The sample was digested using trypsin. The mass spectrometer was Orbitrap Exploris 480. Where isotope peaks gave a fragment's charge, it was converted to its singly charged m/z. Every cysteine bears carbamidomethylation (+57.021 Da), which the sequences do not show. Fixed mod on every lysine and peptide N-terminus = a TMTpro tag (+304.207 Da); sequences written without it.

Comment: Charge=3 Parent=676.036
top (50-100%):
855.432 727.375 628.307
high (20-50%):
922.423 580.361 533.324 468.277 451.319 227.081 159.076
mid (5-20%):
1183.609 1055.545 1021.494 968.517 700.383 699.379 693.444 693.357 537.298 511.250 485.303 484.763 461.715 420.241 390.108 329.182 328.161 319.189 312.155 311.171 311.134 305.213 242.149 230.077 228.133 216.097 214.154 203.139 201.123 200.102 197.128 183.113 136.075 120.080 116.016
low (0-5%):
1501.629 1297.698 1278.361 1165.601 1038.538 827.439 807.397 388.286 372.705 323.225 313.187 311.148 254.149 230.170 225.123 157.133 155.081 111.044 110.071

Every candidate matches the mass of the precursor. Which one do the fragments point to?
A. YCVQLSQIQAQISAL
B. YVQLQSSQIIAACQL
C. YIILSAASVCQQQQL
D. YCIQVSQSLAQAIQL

Option A.

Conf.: secure, 99%
Fragment ions: imm Y = 136.08, SA internal = 159.08, LS-H2O internal = 183.11, QA internal = 200.10, LS internal = 201.12, y2 = 203.14, QL-CO internal = 214.15, SQ internal = 216.10, VQ internal = 228.13, QL internal = 242.15, cleaved tag = 305.21, QLS-H2O internal = 311.17, IQA internal = 313.19, QAQ internal = 328.16, QLS internal = 329.18, b1 = 468.28, b2 = 628.31, a3 = 699.38, b3 = 727.38, a4 = 827.44, b4 = 855.43, b5 = 968.52, b6 = 1055.55, b7-H2O = 1165.60, b7 = 1183.61